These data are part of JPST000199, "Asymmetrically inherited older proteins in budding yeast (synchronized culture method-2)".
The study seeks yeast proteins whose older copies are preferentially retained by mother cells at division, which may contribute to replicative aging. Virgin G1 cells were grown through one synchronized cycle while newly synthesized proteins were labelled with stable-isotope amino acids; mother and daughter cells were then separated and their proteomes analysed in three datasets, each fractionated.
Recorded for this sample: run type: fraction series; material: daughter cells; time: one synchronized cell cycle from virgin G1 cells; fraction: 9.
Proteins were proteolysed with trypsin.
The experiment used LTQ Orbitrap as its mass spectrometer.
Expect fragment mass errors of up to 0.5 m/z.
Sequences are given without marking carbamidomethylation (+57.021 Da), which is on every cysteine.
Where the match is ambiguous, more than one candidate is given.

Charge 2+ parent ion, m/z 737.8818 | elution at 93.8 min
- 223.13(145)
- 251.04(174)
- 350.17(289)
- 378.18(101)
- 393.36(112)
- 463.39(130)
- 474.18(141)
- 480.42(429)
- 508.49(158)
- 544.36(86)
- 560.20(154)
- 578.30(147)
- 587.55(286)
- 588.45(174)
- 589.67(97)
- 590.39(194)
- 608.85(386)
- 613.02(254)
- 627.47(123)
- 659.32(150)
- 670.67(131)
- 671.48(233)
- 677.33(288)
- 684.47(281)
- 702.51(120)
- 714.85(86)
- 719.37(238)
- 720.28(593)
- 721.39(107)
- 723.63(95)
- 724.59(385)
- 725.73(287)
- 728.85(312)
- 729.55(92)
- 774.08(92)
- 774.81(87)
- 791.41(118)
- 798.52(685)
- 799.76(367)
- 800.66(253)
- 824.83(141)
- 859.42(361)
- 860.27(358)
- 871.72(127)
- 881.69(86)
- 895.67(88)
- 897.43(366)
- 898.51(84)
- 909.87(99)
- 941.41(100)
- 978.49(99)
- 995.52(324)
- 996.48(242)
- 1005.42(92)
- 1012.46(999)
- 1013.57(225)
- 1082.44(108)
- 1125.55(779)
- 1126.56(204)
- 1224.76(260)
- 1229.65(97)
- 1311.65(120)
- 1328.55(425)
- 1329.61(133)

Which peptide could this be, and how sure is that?
SYVIDVNGFSFVK
Est. probability: 99%

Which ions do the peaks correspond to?
1012.46,y9+
1125.55,y10+
798.52,y7+
480.42,y4+
1328.55,b12+
897.43,y8+
995.52,b9+
728.85,p-H2O++
350.17,b3+
677.33,b6+
684.47,y6+
1224.76,y11+
613.02,y11++
996.48,b9+ iso1
1013.57,y9+ iso1
1126.56,y10+ iso1
251.04,b2+
560.20,b5-H2O+
659.32,b6-H2O+
578.30,b5+
223.13,a2+
1329.61,b12+ iso1
463.39,b4+
627.47,y5+
1311.65,b12-NH3+
791.41,b7+
393.36,y3+
1082.44,b10+
978.49,b9-NH3+
1229.65,b11+
898.51,y8+ iso1